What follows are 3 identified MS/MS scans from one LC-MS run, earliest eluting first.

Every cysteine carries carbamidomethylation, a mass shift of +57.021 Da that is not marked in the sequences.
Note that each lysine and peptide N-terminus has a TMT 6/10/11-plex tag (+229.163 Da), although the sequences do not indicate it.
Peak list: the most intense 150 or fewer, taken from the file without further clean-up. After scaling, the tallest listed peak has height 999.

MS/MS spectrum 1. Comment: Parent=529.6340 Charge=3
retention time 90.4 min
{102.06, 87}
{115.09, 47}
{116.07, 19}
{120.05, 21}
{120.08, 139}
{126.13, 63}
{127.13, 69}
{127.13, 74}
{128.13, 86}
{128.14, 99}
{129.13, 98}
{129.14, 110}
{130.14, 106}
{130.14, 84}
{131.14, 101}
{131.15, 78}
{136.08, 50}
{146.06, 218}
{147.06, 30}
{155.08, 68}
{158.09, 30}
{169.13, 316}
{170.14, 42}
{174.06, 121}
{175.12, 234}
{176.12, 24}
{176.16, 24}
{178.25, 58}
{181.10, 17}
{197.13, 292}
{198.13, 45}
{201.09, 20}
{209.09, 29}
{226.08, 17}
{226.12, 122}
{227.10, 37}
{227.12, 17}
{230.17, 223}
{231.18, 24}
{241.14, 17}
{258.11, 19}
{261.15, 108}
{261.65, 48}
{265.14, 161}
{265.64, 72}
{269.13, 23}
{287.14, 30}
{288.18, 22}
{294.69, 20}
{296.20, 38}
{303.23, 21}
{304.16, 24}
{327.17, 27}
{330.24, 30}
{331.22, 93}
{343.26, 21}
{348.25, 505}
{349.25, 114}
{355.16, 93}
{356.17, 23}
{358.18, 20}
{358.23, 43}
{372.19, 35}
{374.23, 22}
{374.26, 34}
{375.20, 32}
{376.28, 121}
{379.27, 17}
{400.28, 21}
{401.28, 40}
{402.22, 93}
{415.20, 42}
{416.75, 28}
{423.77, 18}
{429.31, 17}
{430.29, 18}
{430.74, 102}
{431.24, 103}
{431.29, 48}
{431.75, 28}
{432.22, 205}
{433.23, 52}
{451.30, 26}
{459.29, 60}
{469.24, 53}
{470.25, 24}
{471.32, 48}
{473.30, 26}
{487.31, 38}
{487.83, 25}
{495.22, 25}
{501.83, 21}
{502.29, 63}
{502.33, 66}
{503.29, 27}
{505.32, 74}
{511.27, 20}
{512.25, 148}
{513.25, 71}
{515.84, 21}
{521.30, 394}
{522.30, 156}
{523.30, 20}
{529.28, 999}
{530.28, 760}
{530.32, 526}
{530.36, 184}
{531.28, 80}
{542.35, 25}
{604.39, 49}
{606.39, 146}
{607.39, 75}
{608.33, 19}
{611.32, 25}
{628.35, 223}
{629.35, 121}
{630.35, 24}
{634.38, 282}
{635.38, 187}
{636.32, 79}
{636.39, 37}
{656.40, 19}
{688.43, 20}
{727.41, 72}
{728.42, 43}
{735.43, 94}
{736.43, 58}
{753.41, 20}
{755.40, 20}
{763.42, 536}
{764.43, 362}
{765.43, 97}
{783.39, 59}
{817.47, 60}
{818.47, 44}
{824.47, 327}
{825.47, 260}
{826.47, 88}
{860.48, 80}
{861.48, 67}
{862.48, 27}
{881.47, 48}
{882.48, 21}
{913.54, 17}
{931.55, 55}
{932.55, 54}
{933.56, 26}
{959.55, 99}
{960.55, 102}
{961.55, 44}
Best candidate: TW(+3.99)IEPVVPGAER [high, 90%]
PTMs: oxidation to kynurenine on W2 | Calculated mass: 1585.8667 Da | Error: +8.5 ppm | Bond coverage: 11 of 11 | Species: Desulfitobacterium hafniense | Observed mass: 1585.880 Da | Order not fixed by the main ion series: none
Peak labels: imm E 102.06 | reporter ion 126.13 | reporter ion 127.13 | reporter ion 127.13 | reporter ion 128.13 | reporter ion 128.14 | reporter ion 129.13 | reporter ion 129.14 | reporter ion 130.14 | reporter ion 130.14 | reporter ion 131.14 | reporter ion 131.15 | internal-PG 155.08 | y1-NH3 158.09 | internal-PV-CO 169.13 | internal-PV-CO iso1 170.14 | y1 175.12 | y1 iso1 176.12 | internal-PV 197.13 | internal-PV iso1 198.13 | internal-AE 201.09 | internal-EP-H2O 209.09 | internal-PGA 226.12 | internal-EP 227.10 | internal-PGA iso1 227.12 | tag ion 230.17 | tag ion iso1 231.18 | internal-GAE 258.11 | y5 2+ 265.14 | y5 2+ iso1 265.64 | y2-NH3 287.14 | internal-PVV 296.20 | a1 303.23 | y2 304.16 | b1 331.22 | internal-PGAE 355.16 | internal-PGAE iso1 356.17 | y3-NH3 358.18 | y3 375.20 | y4-NH3 415.20 | y4 432.22 | y4 iso1 433.23 | y5-H2O 511.27 | y5-NH3 512.25 | y5-NH3 iso1 513.25 | b2 521.30 | b2 iso1 522.30 | b2 iso2 523.30 | a3 606.39 | a3 iso1 607.39 | y6-NH3 611.32 | y6 628.35 | y6 iso1 629.35 | y6 iso2 630.35 | b3 634.38 | b3 iso1 635.38 | b3 iso2 636.39 | y7 727.41 | y7 iso1 728.42 | a4 735.43 | a4 iso1 736.43 | b4 763.42 | b4 iso1 764.43 | b4 iso2 765.43 | y8 824.47 | y8 iso1 825.47 | y8 iso2 826.47 | b5 860.48 | b5 iso1 861.48 | b5 iso2 862.48 | a6 931.55 | a6 iso1 932.55 | a6 iso2 933.56 | b6 959.55 | b6 iso1 960.55 | b6 iso2 961.55

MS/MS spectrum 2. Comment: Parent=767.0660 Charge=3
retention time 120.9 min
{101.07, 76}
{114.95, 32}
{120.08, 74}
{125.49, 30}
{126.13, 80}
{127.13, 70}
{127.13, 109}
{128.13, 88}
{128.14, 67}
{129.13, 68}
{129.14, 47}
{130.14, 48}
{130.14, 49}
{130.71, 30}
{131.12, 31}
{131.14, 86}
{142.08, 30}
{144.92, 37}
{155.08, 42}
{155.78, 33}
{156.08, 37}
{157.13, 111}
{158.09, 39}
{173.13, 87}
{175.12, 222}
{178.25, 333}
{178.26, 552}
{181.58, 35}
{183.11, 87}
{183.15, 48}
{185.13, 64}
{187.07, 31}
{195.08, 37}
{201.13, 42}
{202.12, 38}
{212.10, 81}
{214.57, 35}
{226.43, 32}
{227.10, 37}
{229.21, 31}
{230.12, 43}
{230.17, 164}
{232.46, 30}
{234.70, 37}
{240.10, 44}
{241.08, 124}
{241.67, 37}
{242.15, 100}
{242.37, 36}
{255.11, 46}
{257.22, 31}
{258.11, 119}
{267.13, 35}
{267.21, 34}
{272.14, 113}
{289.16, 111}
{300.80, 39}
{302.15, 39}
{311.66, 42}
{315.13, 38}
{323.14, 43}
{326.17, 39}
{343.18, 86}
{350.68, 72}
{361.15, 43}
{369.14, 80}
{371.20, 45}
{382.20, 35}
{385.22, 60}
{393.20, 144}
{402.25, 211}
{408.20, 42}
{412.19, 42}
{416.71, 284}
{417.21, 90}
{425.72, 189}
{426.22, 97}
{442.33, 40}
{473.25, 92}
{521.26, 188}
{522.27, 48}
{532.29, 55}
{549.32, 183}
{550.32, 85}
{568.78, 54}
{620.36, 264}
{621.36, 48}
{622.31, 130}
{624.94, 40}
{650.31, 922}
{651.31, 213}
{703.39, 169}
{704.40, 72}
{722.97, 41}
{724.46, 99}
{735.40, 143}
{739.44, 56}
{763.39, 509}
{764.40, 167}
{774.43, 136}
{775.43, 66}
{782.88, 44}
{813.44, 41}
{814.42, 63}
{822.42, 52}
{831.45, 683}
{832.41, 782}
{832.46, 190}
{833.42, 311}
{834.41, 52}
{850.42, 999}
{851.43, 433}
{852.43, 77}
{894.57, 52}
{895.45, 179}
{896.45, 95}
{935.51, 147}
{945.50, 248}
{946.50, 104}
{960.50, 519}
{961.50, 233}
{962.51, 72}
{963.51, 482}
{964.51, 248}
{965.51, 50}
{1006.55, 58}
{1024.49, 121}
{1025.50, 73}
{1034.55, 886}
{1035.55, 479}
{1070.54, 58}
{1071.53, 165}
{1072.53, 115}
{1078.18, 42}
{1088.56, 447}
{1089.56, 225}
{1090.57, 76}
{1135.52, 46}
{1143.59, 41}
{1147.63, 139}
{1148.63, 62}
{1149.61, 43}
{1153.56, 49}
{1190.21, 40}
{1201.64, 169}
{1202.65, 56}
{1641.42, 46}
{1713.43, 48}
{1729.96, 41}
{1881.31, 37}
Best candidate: M(+31.99)QEISLAIQEGAM(+15.99)AFLNR [high, 90%]
PTMs: dioxidation on M1 and oxidation on M13 | Calculated mass: 2298.1551 Da | Error: +9.2 ppm | Bond coverage: 15 of 17 | Species: Desulfitobacterium hafniense | Observed mass: 2298.176 Da | Order not fixed by the main ion series: G11-M13
Peak labels: imm Q 101.07 | imm F 120.08 | reporter ion 126.13 | reporter ion 127.13 | reporter ion 127.13 | reporter ion 128.13 | reporter ion 128.14 | reporter ion 129.13 | reporter ion 129.14 | reporter ion 130.14 | reporter ion 130.14 | reporter ion 131.14 | internal-LA-CO 157.13 | y1-NH3 158.09 | internal-IS-CO 173.13 | y1 175.12 | internal-IS-H2O 183.11 | internal-LA 185.13 | internal-EG 187.07 | internal-IS 201.13 | internal-QE-CO 230.12 | tag ion 230.17 | internal-QE-H2O 240.10 | internal-IQ 242.15 | internal-QE 258.11 | y2-NH3 272.14 | y2 289.16 | internal-QEG 315.13 | internal-QEI 371.20 | y3-NH3 385.22 | b1 393.20 | y3 402.25 | b2 521.26 | b2 iso1 522.27 | y4-NH3 532.29 | y4 549.32 | y4 iso1 550.32 | y5 620.36 | y5 iso1 621.36 | a3 622.31 | b3 650.31 | b3 iso1 651.31 | y6-CH4SO 703.39 | y6-CH4SO iso1 704.40 | a4 735.40 | b4 763.39 | b4 iso1 764.40 | y7-CH4SO 774.43 | y7-CH4SO iso1 775.43 | y8-CH4SO 831.45 | b5-H2O 832.41 | y8-CH4SO iso1 832.46 | b5-H2O iso1 833.42 | b5-H2O iso2 834.41 | b5 850.42 | b5 iso1 851.43 | b5 iso2 852.43 | y8 895.45 | y8 iso1 896.45 | a6 935.51 | b6-H2O 945.50 | b6-H2O iso1 946.50 | y9-CH4SO 960.50 | y9-CH4SO iso1 961.50 | y9-CH4SO iso2 962.51 | b6 963.51 | b6 iso1 964.51 | b6 iso2 965.51 | a7 1006.55 | y9 1024.49 | y9 iso1 1025.50 | b7 1034.55 | b7 iso1 1035.55 | y10-CH4SO 1088.56 | y10-CH4SO iso1 1089.56 | y10-CH4SO iso2 1090.57 | y10-NH3 1135.52 | b8 1147.63 | b8 iso1 1148.63 | y11-CH4SO 1201.64 | y11-CH4SO iso1 1202.65

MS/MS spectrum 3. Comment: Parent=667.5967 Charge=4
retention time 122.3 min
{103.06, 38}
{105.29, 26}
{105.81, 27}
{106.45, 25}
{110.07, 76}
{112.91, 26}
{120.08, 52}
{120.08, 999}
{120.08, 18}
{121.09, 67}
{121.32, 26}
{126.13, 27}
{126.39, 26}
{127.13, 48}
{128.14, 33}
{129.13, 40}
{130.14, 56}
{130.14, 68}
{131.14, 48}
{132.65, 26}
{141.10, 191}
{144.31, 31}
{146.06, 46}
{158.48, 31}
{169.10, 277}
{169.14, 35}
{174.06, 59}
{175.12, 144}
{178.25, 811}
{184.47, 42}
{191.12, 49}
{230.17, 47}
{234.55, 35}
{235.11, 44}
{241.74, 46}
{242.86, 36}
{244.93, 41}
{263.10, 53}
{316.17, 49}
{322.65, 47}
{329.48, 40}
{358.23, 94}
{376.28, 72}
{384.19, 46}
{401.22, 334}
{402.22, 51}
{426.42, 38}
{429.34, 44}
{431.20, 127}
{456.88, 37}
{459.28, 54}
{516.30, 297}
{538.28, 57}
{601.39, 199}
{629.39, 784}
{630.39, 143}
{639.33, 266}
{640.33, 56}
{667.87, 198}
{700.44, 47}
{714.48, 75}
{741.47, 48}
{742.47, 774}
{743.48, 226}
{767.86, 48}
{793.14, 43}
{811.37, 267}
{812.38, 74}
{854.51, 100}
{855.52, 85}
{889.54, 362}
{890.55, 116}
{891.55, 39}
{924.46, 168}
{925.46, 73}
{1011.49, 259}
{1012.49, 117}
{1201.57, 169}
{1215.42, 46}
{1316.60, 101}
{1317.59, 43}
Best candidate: QTGLLFFPAFDW(+3.99)SLGDTHPER [high, 90%]
PTMs: oxidation to kynurenine on W12 | Calculated mass: 2666.3332 Da | Error: +9.2 ppm | Bond coverage: 16 of 20 | Species: Desulfitobacterium hafniense | Observed mass: 2666.358 Da | Order not fixed by the main ion series: F7-P8, A9-F10, G15-D16, P19-E20
Peak labels: imm H 110.07 | imm F 120.08 | imm F iso1 121.09 | reporter ion 126.13 | reporter ion 127.13 | reporter ion 128.14 | reporter ion 129.13 | reporter ion 130.14 | reporter ion 130.14 | reporter ion 131.14 | internal-PA-CO 141.10 | internal-PA 169.10 | y1 175.12 | tag ion 230.17 | internal-FD-CO 235.11 | internal-FD 263.10 | internal-FPA 316.17 | b1 358.23 | y3-NH3 384.19 | y3 401.22 | y3 iso1 402.22 | internal-PAFD 431.20 | b2 459.28 | b3 516.30 | y4 538.28 | a4 601.39 | b4 629.39 | b4 iso1 630.39 | y5 639.33 | y5 iso1 640.33 | a5 714.48 | b5 742.47 | b5 iso1 743.48 | y13 2+ 767.86 | y7 811.37 | y7 iso1 812.38 | b6 889.54 | b6 iso1 890.55 | b6 iso2 891.55 | y8 924.46 | y8 iso1 925.46 | y9 1011.49 | y9 iso1 1012.49 | y10 1201.57 | y11 1316.60 | y11 iso1 1317.59

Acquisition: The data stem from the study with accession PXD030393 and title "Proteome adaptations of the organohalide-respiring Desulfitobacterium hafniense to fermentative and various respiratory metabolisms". Source organism: Desulfitobacterium hafniense DCB-2. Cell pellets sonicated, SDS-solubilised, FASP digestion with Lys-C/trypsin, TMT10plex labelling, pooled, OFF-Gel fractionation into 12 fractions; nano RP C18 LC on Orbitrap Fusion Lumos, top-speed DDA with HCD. Proteolysis: trypsin. The spectra come from Orbitrap Fusion Lumos, and fragmentation was by HCD.